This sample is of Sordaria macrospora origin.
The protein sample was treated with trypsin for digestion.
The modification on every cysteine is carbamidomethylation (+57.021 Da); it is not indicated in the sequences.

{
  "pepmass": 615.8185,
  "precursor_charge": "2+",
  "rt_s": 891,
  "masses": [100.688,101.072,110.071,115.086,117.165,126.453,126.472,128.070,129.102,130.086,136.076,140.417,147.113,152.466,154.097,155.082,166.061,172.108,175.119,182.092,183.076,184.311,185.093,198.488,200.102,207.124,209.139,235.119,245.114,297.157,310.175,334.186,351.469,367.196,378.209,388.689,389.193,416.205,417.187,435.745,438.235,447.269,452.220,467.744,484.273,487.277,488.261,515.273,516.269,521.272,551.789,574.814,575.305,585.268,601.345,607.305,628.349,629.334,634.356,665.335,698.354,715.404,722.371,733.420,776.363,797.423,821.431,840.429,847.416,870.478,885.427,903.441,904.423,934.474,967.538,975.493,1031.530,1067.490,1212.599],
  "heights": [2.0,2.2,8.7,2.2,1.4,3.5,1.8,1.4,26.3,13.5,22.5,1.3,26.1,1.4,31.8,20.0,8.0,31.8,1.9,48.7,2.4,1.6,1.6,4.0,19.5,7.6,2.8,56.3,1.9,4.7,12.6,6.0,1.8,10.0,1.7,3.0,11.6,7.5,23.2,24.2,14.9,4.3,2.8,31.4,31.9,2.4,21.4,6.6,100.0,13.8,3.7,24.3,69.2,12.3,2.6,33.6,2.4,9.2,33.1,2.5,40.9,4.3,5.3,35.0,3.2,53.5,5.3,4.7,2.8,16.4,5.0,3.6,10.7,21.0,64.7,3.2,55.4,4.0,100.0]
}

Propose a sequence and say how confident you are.
QAPHVLM(ox)AGYK
Match probability: 0.99

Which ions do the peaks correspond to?
ion	m/z
a1+	101.072
Imm-H	110.071
y1-H2O+	129.102
y1-NH3+	130.086
Imm-Y	136.076
y1+	147.113
a2+	172.108
b2-H2O+	182.092
b2-NH3+	183.076
b2+	200.102
PH-CO internal	207.124
PH internal	235.119
b3+	297.157
y2+	310.175
PHV internal	334.186
y3+	367.196
b7-NH3++	388.689
b4-H2O+	416.205
b4-NH3+	417.187
y8-CH4SO++	435.745
y4+	438.235
PHVL internal	447.269
y8++	467.744
y9-CH4SO++	484.273
b5-H2O+	515.273
y9++	516.269
y5-CH4SO+	521.272
y10++	551.789
y5+	585.268
prec-NH3++	607.305
b6-H2O+	628.349
b6-NH3+	629.334
y6-CH4SO+	634.356
y6+	698.354
y7-CH4SO+	733.420
y7+	797.423
b8-NH3+	847.416
y8-CH4SO+	870.478
b9-H2O+	903.441
b9-NH3+	904.423
y8+	934.474
y9-CH4SO+	967.538
y9+	1031.530
b10-NH3+	1067.490